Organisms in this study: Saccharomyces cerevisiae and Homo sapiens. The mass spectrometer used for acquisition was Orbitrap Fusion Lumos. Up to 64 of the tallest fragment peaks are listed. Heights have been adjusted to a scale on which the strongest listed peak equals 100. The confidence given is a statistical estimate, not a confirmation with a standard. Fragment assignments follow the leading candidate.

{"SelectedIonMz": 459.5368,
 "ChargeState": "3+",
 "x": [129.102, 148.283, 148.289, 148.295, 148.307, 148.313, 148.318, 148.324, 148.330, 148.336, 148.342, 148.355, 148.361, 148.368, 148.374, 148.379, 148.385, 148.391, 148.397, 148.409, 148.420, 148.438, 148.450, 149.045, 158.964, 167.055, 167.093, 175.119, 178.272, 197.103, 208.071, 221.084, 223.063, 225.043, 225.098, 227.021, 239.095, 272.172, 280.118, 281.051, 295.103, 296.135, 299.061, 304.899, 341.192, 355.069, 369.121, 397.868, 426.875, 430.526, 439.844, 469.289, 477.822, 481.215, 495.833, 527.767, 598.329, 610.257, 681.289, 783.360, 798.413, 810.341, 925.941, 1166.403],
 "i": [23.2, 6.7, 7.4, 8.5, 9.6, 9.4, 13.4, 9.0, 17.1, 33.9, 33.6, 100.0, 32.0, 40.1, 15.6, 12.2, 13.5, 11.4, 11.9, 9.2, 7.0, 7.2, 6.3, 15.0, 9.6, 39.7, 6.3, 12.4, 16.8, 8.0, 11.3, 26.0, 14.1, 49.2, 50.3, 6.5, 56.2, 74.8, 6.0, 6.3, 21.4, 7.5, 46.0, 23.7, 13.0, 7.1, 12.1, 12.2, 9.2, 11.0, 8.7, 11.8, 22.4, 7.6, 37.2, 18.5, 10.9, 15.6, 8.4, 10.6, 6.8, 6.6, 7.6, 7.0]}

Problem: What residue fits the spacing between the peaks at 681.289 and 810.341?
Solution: Delta = 129.052; match: glutamate (E) (residue mass 129.043).

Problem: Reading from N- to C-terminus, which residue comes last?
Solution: R, arginine.

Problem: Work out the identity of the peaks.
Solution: {"y1+": 175.119, "y2+": 272.172, "y11+++": 430.526, "b2+": 225.098, "b3+": 296.135, "b5+": 481.215, "b6+": 610.257, "b7+": 681.289, "b8+": 810.341, "y3-H3PO4+": 341.192, "y4-H3PO4+": 469.289, "y5-H3PO4+": 598.329, "y7-H3PO4+": 798.413, "y10-H3PO4++": 527.767, "a2+": 197.103, "p-H3PO4+++": 426.875}

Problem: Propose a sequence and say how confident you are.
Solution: SHAANEAEKS[+79.9663]PR
Confidence in the match: 0.99